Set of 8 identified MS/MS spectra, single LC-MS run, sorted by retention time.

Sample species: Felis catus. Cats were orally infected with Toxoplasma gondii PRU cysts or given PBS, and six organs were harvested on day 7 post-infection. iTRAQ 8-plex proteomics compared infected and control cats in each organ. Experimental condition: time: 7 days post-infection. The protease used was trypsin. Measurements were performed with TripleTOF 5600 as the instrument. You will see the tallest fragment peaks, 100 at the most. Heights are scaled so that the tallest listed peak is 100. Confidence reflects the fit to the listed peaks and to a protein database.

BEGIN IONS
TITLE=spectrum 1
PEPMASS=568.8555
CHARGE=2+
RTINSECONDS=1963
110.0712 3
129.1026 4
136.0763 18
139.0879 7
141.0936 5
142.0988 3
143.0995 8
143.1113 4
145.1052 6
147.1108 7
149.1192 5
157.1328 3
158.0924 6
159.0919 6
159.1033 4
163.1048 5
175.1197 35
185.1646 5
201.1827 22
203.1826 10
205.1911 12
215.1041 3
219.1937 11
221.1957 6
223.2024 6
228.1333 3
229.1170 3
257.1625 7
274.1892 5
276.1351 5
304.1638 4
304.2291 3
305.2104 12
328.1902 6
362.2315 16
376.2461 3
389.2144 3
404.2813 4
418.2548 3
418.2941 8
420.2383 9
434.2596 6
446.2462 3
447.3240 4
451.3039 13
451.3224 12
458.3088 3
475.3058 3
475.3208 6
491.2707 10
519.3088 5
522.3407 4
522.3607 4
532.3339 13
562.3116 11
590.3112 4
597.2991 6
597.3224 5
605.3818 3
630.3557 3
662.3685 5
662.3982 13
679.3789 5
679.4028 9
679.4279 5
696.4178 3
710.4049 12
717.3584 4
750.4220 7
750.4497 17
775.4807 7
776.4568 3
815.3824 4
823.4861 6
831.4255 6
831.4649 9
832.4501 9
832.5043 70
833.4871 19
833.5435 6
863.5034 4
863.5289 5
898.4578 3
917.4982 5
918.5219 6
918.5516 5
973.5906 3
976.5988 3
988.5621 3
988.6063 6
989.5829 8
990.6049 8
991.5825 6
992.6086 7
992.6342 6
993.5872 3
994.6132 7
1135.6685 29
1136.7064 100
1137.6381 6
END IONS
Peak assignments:
175.1197	y1 +R
274.1892	y2 +V
458.3088	y4 +AI
605.3818	y5 +F
662.3982	y6 +G
775.4807	y7 +I
362.2315	b1 +(+304.21)-G
475.3208	b2 +I
532.3339	b3 +G
679.4028	b4 +F
750.4497	b5 +A
863.5289	b6 +I
158.0924	y1-NH3
257.1625	y2-NH3
447.3240	a2
1136.7064	precursor
305.2104	intact tag
Assignment: (+304.21)-GIGFAIVR
Confidence in the match: 0.99

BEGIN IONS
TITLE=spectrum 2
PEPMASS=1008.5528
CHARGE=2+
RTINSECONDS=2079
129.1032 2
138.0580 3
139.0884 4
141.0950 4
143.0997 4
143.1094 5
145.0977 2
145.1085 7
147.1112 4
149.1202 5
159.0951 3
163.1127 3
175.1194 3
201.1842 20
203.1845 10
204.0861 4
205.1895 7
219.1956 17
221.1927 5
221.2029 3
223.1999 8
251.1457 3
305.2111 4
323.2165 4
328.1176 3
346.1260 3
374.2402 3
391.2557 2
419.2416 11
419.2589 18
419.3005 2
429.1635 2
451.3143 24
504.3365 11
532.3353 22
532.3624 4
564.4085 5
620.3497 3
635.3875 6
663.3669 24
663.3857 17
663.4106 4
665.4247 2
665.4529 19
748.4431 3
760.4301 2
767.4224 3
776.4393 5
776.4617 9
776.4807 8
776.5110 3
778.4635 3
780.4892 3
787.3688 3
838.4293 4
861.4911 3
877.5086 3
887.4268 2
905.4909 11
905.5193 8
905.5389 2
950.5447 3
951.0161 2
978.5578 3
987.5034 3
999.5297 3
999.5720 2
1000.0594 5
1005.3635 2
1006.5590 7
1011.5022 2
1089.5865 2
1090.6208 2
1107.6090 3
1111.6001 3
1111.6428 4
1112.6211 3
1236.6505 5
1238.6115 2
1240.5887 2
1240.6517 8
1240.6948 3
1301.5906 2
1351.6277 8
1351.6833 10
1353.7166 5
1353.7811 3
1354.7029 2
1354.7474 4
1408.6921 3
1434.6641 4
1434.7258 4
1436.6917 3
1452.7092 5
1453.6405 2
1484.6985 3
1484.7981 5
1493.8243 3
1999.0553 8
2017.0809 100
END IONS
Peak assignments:
451.3143	y1 +K(+304.21)
564.4085	y2 +I
665.4529	y3 +T
780.4892	y4 +D
1111.6001	y7 +TTE
1240.6517	y8 +E
1353.7166	y9 +I
1484.7981	y10 +M
419.2589	b1 +(+304.21)-N
532.3353	b2 +L
663.3857	b3 +M
776.4617	b4 +I
905.5193	b5 +E
1006.5590	b6 +T
1107.6090	b7 +T
1236.6505	b8 +E
1351.6833	b9 +D
1452.7092	b10 +T
1089.5865	b7-H2O
1434.7258	b10-H2O
391.2557	a1
504.3365	a2
635.3875	a3
978.5578	a6
999.5720	precursor-H2O++
1000.0594	precursor-NH3++
328.1176	internal TED-H2O
346.1260	internal TED
Assignment: (+304.21)-NLMIETTEDTIK(+304.21)
Confidence in the match: 0.99

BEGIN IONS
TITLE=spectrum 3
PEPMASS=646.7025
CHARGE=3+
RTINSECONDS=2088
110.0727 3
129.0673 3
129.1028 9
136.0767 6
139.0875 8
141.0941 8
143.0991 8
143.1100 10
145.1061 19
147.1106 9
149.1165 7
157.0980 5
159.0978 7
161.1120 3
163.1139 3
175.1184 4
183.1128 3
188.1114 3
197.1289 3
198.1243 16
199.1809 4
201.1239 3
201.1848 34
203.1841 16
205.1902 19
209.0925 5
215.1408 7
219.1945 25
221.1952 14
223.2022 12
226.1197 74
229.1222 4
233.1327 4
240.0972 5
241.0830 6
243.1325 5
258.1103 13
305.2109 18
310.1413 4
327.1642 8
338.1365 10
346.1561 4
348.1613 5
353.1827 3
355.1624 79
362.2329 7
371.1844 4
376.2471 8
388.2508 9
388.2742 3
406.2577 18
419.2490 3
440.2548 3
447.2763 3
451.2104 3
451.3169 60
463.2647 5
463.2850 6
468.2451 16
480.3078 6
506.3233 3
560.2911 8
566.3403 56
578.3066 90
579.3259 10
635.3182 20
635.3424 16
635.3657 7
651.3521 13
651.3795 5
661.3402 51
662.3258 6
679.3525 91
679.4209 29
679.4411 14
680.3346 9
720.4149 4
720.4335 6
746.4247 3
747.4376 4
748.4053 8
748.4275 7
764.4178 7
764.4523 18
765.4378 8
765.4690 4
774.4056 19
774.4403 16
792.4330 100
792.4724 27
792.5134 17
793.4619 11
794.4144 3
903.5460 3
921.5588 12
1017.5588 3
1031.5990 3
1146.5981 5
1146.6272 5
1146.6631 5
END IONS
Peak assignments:
451.3169	y1 +K(+304.21)
566.3403	y2 +D
679.4209	y3 +L
792.5134	y4 +L
921.5588	y5 +E
1146.6631	y7 +PQ
406.2577	b1 +(+304.21)-T
463.2850	b2 +G
578.3066	b3 +D
679.3525	b4 +T
792.4330	b5 +I
1017.5588	b7 +PQ
1146.5981	b8 +E
388.2508	y4-NH3++
903.5460	y5-H2O
1031.5990	y6-H2O
560.2911	b3-H2O
661.3402	b4-H2O
774.4403	b5-H2O
198.1243	internal PQ-CO
226.1197	internal PQ
243.1325	internal EL
355.1624	internal PQE
468.2451	internal IPQE
305.2109	intact tag
Assignment: (+304.21)-TGDTIPQELLDK(+304.21)
Confidence in the match: 0.99

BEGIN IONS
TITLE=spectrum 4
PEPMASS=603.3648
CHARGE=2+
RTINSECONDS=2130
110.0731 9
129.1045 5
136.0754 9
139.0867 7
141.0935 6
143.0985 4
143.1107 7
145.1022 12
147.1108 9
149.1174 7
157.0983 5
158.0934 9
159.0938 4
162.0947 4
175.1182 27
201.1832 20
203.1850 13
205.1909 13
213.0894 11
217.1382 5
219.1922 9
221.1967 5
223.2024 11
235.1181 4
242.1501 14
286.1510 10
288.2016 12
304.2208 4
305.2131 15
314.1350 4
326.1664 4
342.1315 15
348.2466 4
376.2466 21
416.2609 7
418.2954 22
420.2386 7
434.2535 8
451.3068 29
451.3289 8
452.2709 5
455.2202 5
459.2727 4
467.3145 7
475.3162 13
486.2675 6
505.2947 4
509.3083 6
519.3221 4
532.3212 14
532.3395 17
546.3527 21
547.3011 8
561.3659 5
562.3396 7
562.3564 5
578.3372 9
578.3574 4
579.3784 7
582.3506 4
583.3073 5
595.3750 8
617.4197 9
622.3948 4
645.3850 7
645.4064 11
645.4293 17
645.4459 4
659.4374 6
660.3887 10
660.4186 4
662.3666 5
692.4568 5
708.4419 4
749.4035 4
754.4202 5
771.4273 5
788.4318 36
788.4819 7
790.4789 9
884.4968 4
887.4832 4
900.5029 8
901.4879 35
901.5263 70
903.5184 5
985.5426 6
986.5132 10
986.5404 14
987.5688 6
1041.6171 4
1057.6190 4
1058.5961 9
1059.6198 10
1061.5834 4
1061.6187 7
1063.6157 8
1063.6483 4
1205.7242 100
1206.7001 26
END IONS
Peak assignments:
175.1182	y1 +R
416.2609	y3 +LQ
547.3011	y4 +M
660.3887	y5 +I
418.2954	b1 +(+304.21)-L
546.3527	b2 +Q
659.4374	b3 +I
790.4789	b4 +M
158.0934	y1-NH3
286.1510	y2-NH3
1205.7242	precursor
305.2131	intact tag
Assignment: (+304.21)-LQIMLQR
Confidence in the match: 0.99

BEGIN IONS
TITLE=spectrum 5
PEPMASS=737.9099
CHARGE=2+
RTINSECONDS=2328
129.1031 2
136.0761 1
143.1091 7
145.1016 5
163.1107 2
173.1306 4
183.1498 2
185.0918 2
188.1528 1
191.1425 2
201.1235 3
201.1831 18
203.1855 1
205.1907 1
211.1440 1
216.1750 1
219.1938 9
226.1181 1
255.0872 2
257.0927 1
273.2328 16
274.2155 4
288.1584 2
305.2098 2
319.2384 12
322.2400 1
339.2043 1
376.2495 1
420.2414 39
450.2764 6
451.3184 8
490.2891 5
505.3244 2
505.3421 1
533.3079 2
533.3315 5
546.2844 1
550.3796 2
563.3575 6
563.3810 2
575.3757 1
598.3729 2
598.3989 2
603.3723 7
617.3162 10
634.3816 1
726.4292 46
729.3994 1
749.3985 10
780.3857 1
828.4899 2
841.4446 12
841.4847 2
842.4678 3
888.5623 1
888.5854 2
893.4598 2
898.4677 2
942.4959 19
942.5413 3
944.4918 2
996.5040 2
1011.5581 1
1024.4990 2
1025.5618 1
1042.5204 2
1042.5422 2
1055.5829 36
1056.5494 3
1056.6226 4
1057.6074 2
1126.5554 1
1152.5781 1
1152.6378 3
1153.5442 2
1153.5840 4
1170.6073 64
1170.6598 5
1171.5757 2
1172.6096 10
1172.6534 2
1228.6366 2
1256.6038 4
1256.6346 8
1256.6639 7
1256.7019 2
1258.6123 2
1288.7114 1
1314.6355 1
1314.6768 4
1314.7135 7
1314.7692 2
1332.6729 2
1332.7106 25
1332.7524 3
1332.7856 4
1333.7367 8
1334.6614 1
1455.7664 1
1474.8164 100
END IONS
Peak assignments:
451.3184	y1 +K(+304.21)
550.3796	y2 +V
841.4446	y4 +C(+57.02)M
942.4959	y5 +T
1055.5829	y6 +L
420.2414	b1 +(+304.21)-D
533.3315	b2 +L
634.3816	b3 +T
1024.4990	b6 +C(+57.02)MV
505.3244	a2
996.5040	a6
729.3994	precursor-NH3++
1474.8164	precursor
305.2098	intact tag
Assignment: (+304.21)-DLTC(+57.02)MVK(+304.21)
Confidence in the match: 0.95

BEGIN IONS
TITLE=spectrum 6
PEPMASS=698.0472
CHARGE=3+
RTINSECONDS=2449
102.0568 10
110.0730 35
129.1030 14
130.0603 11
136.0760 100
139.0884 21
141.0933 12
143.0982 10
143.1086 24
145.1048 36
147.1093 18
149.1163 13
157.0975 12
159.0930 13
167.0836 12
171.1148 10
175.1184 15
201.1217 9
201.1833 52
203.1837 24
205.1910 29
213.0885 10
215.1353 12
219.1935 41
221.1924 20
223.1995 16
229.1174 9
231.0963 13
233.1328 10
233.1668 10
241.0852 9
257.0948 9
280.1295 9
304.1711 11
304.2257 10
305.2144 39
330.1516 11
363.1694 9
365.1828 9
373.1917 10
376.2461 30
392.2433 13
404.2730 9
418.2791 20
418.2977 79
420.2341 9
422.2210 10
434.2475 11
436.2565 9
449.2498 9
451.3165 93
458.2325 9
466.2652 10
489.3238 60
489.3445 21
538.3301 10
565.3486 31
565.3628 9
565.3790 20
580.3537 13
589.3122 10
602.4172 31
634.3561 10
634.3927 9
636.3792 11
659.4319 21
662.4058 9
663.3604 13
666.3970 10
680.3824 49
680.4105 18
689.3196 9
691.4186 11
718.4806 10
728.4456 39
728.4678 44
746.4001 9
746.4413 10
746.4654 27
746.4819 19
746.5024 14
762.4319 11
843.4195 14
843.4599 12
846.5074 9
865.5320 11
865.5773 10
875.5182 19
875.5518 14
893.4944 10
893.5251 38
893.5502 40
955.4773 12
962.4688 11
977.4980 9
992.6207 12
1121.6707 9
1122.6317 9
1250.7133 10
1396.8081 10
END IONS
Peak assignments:
451.3165	y1 +K(+304.21)
565.3628	y2 +N
418.2977	b1 +(+304.21)-L
602.4172	b3 +AL
659.4319	b4 +G
746.4654	b5 +S
893.5502	b6 +F
992.6207	b7 +V
1121.6707	b8 +E
1250.7133	b9 +E
728.4678	b5-H2O
875.5182	b6-H2O
718.4806	a5
102.0568	E immonium
136.0760	Y immonium
305.2144	intact tag
Assignment: (+304.21)-LALGSFVEEYNNK(+304.21)
Confidence in the match: 0.90

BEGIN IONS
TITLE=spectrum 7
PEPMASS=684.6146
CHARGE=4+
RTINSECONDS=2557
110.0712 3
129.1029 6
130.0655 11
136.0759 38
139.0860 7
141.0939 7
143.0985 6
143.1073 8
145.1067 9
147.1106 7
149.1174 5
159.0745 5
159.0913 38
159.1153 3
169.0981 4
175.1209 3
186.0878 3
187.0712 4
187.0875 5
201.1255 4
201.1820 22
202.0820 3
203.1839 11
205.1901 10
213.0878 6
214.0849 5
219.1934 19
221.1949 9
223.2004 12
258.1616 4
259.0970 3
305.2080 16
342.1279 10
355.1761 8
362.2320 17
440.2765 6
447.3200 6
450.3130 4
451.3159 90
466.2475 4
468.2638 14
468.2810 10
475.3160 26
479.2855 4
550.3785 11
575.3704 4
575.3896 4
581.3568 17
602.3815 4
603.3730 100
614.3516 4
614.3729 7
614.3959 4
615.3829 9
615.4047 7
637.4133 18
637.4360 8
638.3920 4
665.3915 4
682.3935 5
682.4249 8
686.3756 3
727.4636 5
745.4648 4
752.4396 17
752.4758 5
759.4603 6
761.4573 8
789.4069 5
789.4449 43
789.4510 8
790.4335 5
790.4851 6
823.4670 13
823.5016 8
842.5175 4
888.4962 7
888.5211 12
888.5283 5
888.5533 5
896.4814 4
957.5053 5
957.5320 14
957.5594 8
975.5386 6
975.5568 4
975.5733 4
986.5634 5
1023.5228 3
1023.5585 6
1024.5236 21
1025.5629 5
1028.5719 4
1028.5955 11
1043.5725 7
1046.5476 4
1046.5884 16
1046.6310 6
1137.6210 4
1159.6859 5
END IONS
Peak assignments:
451.3159	y1 +K(+304.21)
550.3785	y2 +V
637.4133	y3 +S
752.4396	y4 +D
823.4670	y5 +A
1043.5725	y7 +GY
362.2320	b1 +(+304.21)-G
475.3160	b2 +L
603.3730	b3 +Q
789.4510	b4 +W
888.5211	b5 +V
975.5568	b6 +S
1046.5884	b7 +A
1159.6859	b8 +I
1025.5629	y7-H2O
957.5320	b6-H2O
1028.5719	b7-H2O
447.3200	a2
575.3896	a3
761.4573	a4
159.0745	internal SA
187.0712	internal AD
202.0820	internal GSG
136.0759	Y immonium
159.0913	W immonium
Assignment: (+304.21)-GLQWVSAISGSGGSTGYADSVK(+304.21)
Confidence in the match: 0.99

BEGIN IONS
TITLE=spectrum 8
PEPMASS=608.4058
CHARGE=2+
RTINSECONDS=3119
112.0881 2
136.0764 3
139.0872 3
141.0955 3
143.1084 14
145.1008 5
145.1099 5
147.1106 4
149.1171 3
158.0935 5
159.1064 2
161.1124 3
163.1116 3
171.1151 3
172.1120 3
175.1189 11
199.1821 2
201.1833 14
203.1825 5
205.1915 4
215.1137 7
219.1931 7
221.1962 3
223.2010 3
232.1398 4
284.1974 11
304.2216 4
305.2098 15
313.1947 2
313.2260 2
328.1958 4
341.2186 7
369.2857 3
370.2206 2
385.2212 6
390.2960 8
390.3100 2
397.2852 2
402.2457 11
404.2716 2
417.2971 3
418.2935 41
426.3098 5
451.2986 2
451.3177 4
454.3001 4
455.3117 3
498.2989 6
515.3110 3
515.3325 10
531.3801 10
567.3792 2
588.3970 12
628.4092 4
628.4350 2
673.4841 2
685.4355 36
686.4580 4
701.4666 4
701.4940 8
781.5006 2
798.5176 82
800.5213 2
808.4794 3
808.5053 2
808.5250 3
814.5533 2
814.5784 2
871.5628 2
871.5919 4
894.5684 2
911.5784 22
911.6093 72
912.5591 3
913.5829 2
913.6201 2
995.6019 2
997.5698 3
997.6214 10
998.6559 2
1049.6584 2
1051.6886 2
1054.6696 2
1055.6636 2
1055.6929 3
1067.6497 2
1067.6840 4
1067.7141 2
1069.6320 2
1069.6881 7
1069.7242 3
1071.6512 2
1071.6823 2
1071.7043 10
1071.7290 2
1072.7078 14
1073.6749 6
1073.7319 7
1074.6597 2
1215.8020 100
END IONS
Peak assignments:
175.1189	y1 +R
232.1398	y2 +G
402.2457	y4 +GL
515.3325	y5 +L
628.4092	y6 +I
685.4355	y7 +G
798.5176	y8 +L
418.2935	b1 +(+304.21)-I
531.3801	b2 +L
588.3970	b3 +G
701.4940	b4 +I
814.5784	b5 +L
871.5919	b6 +G
158.0935	y1-NH3
215.1137	y2-NH3
328.1958	y3-NH3
385.2212	y4-NH3
498.2989	y5-NH3
781.5006	y8-NH3
390.2960	a1
1215.8020	precursor
284.1974	internal LGI
341.2186	internal GILG
112.0881	R-NH3 immonium
305.2098	intact tag
Assignment: (+304.21)-ILGILGLGR
Confidence in the match: 0.99